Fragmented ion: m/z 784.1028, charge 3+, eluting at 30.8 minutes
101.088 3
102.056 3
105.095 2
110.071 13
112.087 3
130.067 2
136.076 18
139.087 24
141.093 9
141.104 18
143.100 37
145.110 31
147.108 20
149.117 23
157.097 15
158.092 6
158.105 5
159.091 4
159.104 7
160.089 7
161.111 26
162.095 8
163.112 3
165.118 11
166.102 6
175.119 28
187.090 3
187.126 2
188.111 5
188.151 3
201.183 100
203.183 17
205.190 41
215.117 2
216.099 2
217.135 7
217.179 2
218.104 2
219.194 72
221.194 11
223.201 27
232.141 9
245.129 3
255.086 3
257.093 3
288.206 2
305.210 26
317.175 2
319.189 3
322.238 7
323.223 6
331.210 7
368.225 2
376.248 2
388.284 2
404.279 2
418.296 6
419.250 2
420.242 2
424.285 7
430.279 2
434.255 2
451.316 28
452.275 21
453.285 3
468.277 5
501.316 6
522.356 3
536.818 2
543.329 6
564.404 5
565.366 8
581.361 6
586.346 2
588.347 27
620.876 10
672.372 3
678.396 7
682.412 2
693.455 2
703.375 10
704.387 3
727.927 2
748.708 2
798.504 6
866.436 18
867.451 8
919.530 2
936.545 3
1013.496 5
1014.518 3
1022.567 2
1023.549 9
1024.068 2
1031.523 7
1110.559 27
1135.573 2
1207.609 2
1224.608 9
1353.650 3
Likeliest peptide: [iTRAQ8plex]-FLK[iTRAQ8plex]ENPFYDSAVVGR [99%]
Modified residues: an iTRAQ 8-plex tag on the N-terminus and an iTRAQ 8-plex tag on K3
Elemental formula: C95[13C]14H168N26[15N]2O29
Mass error: -3.3 ppm
Matched intensity: 25%
Cleavages seen: 14 of 14
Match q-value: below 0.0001
Measured neutral mass: 2349.287 Da
Order not shown by the fragments: none
Interpreted peaks: 102.056 = immonium E, 112.087 = immonium R-NH3, 136.076 = immonium Y, 158.092 = y1-NH3, 175.119 = y1, 215.117 = y2-NH3, 232.141 = y2, 305.210 = tag ion, 331.210 = y3, 424.285 = a1, 430.279 = y4, 452.275 = b1, 501.316 = y5, 565.366 = b2, 588.347 = y6, 620.876 = b5++, 703.375 = y7, 866.436 = y8, 1013.496 = y9, 1110.559 = y10, 1224.608 = y11, 1353.650 = y12

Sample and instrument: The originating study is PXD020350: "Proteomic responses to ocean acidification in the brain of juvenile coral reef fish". Origin (species): Acanthochromis polyacanthus. Sample details: material: whole brain; time: juvenile, 5 weeks old; extract: protein, tryptic peptides, SCX fractionated; mixed channels: control and elevated CO2 (short-term, long-term, inter-generational) for sensitive and tolerant parental phenotypes. Protease used: trypsin. Measured on Q Exactive HF.